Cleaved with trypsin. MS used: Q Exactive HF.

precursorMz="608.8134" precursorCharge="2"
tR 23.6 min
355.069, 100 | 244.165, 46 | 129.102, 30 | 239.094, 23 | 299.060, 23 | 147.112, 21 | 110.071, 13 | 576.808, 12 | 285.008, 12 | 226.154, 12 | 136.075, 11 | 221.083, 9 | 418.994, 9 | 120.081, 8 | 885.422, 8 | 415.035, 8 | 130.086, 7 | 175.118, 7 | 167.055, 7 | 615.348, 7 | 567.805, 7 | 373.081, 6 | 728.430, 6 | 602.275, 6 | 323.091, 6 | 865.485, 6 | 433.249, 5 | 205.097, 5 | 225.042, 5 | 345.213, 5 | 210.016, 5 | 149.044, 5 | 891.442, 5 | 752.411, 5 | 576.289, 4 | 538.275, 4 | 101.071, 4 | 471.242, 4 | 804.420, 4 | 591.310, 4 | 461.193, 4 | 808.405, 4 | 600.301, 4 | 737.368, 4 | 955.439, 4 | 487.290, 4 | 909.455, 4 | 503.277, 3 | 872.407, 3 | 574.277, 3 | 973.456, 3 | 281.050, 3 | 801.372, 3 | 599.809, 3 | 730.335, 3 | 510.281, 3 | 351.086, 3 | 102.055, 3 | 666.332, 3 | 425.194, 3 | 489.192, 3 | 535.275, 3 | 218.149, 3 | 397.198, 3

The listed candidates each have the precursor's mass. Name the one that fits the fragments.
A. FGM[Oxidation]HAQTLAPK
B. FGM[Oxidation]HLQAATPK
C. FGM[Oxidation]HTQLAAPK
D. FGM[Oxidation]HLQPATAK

Final answer: B, FGM[Oxidation]HLQAATPK. Totals of matched b and y ions: 9 for A, 16 for B, 9 for C and 12 for D.

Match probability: 99%
Explained peaks: 101.071 Q immonium, 110.071 H immonium, 120.081 F immonium, 129.102 y1-H2O, 130.086 y1-NH3, 147.112 y1, 205.097 b2, 226.154 y2-H2O, 244.165 y2, 345.213 y3, 425.194 b4-CH4SO, 433.249 y8^2, 487.290 y5, 489.192 b4, 503.277 y10-CH4SO^2, 535.275 y10^2, 538.275 b5-CH4SO, 574.277 a5, 576.808 precursor-CH4SO^2, 599.809 precursor-H2O^2, 600.301 precursor-NH3^2, 602.275 b5, 615.348 y6, 666.332 b6-CH4SO, 728.430 y7, 730.335 b6, 737.368 b7-CH4SO, 801.372 b7, 808.405 b8-CH4SO, 865.485 y8, 872.407 b8, 909.455 b9-CH4SO, 955.439 b9-H2O, 973.456 b9